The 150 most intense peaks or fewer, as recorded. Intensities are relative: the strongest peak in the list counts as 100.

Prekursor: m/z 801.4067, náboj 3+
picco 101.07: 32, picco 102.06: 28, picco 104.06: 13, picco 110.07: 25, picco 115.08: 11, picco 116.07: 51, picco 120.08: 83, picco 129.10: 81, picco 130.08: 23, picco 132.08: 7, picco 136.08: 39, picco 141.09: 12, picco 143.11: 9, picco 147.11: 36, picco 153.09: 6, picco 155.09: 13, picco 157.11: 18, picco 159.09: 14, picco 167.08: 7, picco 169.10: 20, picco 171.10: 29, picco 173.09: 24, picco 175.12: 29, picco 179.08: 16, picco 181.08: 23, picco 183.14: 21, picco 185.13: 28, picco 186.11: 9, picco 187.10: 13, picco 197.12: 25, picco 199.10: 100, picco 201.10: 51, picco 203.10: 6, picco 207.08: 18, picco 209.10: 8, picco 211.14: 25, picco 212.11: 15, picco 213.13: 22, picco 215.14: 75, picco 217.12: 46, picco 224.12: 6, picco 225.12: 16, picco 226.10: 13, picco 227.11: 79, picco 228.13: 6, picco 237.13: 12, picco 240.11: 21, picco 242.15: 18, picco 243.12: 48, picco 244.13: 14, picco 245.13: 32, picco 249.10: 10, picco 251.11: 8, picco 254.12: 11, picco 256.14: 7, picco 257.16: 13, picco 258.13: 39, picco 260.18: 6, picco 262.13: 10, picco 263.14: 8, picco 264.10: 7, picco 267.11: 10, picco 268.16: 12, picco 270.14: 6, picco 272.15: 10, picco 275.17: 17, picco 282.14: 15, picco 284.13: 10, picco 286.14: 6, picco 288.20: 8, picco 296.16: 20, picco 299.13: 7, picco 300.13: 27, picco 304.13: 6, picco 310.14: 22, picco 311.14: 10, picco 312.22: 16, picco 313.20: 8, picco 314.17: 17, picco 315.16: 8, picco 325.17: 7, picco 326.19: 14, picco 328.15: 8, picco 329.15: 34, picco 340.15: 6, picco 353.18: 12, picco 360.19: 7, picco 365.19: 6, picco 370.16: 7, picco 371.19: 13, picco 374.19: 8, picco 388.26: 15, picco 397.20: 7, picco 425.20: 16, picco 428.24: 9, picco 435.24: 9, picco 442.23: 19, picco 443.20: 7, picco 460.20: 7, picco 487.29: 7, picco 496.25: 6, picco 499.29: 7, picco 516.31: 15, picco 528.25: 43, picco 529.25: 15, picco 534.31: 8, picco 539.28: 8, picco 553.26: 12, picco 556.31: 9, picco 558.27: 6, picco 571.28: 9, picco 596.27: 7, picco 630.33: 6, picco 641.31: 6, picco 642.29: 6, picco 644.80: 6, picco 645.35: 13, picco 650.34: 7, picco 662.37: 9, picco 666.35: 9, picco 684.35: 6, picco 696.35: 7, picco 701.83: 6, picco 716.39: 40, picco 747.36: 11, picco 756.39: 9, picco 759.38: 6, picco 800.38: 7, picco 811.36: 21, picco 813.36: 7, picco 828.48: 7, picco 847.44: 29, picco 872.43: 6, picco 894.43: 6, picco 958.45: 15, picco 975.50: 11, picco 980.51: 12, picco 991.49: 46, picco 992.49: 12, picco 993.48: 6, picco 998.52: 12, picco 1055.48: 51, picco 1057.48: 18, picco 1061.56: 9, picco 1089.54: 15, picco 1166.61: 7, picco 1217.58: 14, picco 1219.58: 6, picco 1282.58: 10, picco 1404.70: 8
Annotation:
275.17 → y2+ +QK
388.26 → y3+ +L
516.31 → y4+ +Q
645.35 → y5+ +E
716.39 → y6+ +A
847.44 → y7+ +M
975.50 → y8+ +Q
1089.54 → y9+ +N
1404.70 → y12+ +PAF
980.51 → y17++
314.17 → b3+ +ELA
571.28 → b5+ +EQ
684.35 → b6+ +I
998.52 → b9+ +AKD
1166.61 → b11+ +PA
499.29 → y4-NH3+
958.45 → y8-NH3+
1219.58 → y10-NH3+
225.12 → b2-H2O+
296.16 → b3-H2O+
425.20 → b4-H2O+
553.26 → b5-H2O+
666.35 → b6-H2O+
539.28 → b10-H2O++
102.06 → a1+
215.14 → a2+
315.16 → int. AKD
329.15 → int. AEQ
353.18 → int. EQI-H2O
371.19 → int. EQI
442.23 → int. LAEQ
558.27 → int. PAFNQ
104.06 → imm M
120.08 → imm F
Plausible peptides:
1) ELAEQIAKDPAFNQMAEQLQK, probability 99%
Mods: none; Formula: C104H168N28O35S; Mass error: +1.5 ppm; Share of listed intensity explained: 24%; Source protein: STI1/HOP DP domain-containing protein (KY290_002863, A0ABQ7WRA8)
Likely interfering peptide: ESTPEPFC(+45.99)QVM(+15.99)LR [z=2] - y3+ 435.24, y4+ 534.31, y5+ 662.37, y6+ 811.36, y8+ 1055.48

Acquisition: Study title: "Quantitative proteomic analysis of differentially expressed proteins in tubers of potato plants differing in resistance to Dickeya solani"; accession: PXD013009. Sample: Solanum tuberosum. Lyophilized tuber tissue solubilized in ammonium bicarbonate/SDS, acetone precipitated, Lys-C and trypsin digested; nanoACQUITY BEH C18 nano-LC (5-35% acetonitrile, 180 min) coupled to Q Exactive, data-dependent MS/MS. Proteins were subjected to digestion with trypsin. The instrument in this experiment was Q Exactive.